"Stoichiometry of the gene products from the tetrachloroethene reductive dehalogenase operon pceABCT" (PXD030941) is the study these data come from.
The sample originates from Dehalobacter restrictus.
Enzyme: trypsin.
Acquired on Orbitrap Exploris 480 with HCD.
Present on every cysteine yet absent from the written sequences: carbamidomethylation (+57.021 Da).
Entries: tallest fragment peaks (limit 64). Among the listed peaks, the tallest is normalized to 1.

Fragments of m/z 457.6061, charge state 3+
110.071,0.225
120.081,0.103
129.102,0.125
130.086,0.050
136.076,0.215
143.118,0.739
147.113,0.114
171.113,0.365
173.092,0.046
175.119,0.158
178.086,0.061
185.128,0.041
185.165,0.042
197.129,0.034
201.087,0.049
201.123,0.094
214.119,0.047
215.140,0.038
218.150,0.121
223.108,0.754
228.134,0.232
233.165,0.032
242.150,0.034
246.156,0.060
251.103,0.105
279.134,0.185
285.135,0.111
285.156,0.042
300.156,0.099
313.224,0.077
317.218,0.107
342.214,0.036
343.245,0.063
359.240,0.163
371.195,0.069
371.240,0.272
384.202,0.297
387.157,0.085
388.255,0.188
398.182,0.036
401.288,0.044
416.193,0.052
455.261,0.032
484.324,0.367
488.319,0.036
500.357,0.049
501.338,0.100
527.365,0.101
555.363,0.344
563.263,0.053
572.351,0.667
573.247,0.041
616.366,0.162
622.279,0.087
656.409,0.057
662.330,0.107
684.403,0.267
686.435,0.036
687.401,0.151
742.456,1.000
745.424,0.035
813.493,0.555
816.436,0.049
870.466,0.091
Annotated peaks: 147.113 y_1, 218.150 y_2, 317.218 y_3, 388.255 y_4, 501.338 y_5, 616.366 y_6, 687.401 y_7, 371.240 b_3, 484.324 b_4, 555.363 b_5, 684.403 b_6, 870.466 b_8, 129.102 y_1-H2O, 130.086 y_1-NH3, 201.123 y_2-NH3, 343.245 a_3, 527.365 a_5, 656.409 a_6, 242.150 internal AVA, 300.156 internal ADI, 371.195 internal ADIA
Possible identities:
#1 RTILAEADIAVAK (0.99)
Mods: none
Calculated monoisotopic mass: 1369.7929 Da
Explained intensity: 29%
Cleavages seen: 10 of 12
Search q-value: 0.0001
Organism: Dehalobacter restrictus
Order taken from the database: R1-I3